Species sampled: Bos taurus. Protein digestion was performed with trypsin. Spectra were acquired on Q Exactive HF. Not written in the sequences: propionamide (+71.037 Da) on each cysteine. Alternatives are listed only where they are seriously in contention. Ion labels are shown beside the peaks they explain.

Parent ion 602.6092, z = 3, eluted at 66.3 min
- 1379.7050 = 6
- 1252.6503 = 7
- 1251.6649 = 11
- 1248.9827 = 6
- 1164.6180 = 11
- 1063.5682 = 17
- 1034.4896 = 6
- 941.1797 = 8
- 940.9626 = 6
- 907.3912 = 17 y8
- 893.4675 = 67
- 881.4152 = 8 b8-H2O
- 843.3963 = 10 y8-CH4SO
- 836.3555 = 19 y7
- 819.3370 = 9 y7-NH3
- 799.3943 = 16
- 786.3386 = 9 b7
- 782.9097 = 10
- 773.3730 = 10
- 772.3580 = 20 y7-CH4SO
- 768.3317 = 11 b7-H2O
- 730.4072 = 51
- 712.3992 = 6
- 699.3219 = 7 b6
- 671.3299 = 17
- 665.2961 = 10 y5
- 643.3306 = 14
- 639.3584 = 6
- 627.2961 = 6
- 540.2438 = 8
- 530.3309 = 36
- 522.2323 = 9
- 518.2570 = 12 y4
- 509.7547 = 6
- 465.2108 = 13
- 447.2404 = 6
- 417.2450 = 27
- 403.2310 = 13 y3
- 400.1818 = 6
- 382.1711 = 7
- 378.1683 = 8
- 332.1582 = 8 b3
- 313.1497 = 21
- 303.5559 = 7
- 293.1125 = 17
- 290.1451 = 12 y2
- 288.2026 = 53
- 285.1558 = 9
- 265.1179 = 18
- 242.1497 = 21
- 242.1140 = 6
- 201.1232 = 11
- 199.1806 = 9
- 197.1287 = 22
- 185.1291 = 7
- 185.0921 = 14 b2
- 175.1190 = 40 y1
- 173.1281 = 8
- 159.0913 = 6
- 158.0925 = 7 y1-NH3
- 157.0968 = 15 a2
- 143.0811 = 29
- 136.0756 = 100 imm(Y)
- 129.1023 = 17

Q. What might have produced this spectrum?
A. SPFFGYSIAGNM[+15.9949]DLDR (0.99)
Further peaks fit a co-eluting peptide: AAVPSGASTGIYEALELR [z=3] - b2 143.0811, b3 242.1497, y2 288.2026, y3 417.2450, y4 530.3309, y6 730.4072, b10 799.3943, y7 893.4675, y11 1251.6649